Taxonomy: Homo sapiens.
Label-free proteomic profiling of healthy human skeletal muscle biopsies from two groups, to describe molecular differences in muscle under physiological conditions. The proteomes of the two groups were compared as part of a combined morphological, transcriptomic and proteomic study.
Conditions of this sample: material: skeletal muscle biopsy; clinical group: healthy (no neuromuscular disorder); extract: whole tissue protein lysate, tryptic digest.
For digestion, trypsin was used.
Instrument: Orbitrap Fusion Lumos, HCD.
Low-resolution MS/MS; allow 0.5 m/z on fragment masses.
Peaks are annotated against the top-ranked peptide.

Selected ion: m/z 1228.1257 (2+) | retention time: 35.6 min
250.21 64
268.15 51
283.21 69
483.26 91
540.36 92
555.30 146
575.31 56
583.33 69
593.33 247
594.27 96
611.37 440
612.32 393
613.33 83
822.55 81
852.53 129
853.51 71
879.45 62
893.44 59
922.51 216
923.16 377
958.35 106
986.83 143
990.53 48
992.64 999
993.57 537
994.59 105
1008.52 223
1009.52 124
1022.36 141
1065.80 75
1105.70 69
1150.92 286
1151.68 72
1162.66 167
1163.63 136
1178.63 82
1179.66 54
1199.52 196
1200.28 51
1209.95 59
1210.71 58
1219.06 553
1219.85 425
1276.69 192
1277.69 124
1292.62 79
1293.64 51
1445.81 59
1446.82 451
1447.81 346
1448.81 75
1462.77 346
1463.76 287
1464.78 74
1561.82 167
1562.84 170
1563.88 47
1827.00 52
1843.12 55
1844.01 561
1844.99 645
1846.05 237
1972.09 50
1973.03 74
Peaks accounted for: 1276.69 (y(13)), 958.35 (y(20)²⁺), 1973.03 (y(21) +G), 986.83 (y(21)²⁺), 1022.36 (y(22)²⁺ +A), 1150.92 (y(25)²⁺ +SGL), 1199.52 (y(26)²⁺ +P), 483.26 (b(6)), 540.36 (b(7) +G), 822.55 (b(10) +PKG), 893.44 (b(11) +A), 1292.62 (b(15)), 1105.70 (b(25)²⁺), 990.53 (b(12)-NH3), 1162.66 (b(14)-NH3), 1219.06 (parent-H2O²⁺), 1277.69 (y(13) M+1), 1293.64 (b(15) M+1)
ID: GPSGLAGPKGANGDP(ox)GRPGEPGLPGAR (confidence 25%); or none of these (confidence 75%)